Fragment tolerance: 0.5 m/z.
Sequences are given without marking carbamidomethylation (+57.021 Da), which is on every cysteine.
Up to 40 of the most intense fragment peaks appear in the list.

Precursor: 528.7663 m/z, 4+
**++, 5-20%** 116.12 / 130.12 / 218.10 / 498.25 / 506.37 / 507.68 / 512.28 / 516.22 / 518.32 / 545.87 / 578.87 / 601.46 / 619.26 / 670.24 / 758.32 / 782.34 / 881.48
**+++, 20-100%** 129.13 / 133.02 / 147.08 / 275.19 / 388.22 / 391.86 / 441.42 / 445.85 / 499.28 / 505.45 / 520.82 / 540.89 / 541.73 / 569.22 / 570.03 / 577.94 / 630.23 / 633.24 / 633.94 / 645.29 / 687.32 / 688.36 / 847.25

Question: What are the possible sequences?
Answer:
#1 M[Oxidation]REIVHVQAGQCGNQIGAK 0.98

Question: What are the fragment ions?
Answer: b8^2 at 505.45, b9^2 at 540.89, y3 at 275.19, b6^2 at 391.86, y7 at 687.32, b5 at 645.29, b11^2 at 633.24, b10^2 at 569.22, y1-H2O at 129.13, y4 at 388.22, b7^2 at 441.42, y1 at 147.08, y6 at 630.23, y7 M+1 at 688.36, y8 at 847.25, y5-NH3 at 499.28, b6 at 782.34, y5 at 516.22, y7-NH3 at 670.24, y2 at 218.10, b7 at 881.48, y5-H2O at 498.25